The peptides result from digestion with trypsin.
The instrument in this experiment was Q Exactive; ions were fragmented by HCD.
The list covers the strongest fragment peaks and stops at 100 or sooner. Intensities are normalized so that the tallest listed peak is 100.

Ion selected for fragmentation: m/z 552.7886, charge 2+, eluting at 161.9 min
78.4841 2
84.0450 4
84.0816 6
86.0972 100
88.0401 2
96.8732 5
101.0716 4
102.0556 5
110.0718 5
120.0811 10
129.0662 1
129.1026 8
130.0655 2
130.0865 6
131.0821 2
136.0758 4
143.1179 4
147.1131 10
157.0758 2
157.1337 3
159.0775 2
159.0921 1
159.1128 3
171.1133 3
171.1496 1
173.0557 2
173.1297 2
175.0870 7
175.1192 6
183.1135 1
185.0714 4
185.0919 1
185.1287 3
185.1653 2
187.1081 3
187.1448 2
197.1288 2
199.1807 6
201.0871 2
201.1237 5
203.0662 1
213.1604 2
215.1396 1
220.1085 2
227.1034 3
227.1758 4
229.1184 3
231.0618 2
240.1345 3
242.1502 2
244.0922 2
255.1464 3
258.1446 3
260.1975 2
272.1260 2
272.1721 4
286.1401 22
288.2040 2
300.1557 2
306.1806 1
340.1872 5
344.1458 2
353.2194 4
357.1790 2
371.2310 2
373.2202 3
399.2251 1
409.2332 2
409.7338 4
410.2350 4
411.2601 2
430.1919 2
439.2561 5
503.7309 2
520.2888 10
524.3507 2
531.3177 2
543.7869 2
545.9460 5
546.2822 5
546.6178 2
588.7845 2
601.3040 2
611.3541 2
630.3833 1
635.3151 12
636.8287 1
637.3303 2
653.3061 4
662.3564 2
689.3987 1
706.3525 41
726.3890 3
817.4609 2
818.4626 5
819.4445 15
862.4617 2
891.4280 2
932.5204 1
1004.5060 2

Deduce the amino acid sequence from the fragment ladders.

The neutral mass is 1103.563 Da for the 2+ precursor at m/z 552.7886.

y ions in order from the C-terminus, measured from water plus a proton (19.018):
y1 175.1192: +156.1014 = R
y2 272.1721: +97.0529 = P
y3 373.2202: +101.0481 = T
y4 520.2888: +147.0686 = F
y5 635.3151: +115.0263 = D
y6 706.3525: +71.0374 = A
y7 819.4445: +113.0920 = L/I
y8 932.5204: +113.0759 = L/I
The whole peptide (MH+) lies 172.05 above the last y ion, matching a gap that fits D + G (order open)

Beginning at a proton (1.007), read the b ions from the N-terminus:
b2 173.0557: +172.0484 = a gap that fits D + G (order open)
b3 286.1401: +113.0844 = L/I
b4 399.2251: +113.0850 = L/I

Sequence with mass gaps: <gap 172.0484>LLADFTPR. Any L could be I.

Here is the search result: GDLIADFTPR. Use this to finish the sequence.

172.0484 Da is GD, whose residues add up to 172.048.
Its calculated mass is 1103.561 Da, and the precursor gives 1103.563.

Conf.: 0.99
Fragment matches: y1 175.1192, y2 272.1721, y3 373.2202, y4 520.2888, y5 635.3151, y6 706.3525, y7 819.4445, y8 932.5204, b2 173.0557, b3 286.1401, b4 399.2251, y2-NH3 255.1464, a3 258.1446, a4 371.2310, precursor-H2O²⁺ 543.7869, internal-IA-CO 157.1337, internal-IA 185.1287, internal-LI-CO 199.1807, internal-DL-CO 201.1237, internal-LI 227.1758, internal-DL 229.1184, internal-IAD 300.1557, immonium L/I 86.0972, immonium D 88.0401, immonium F 120.0811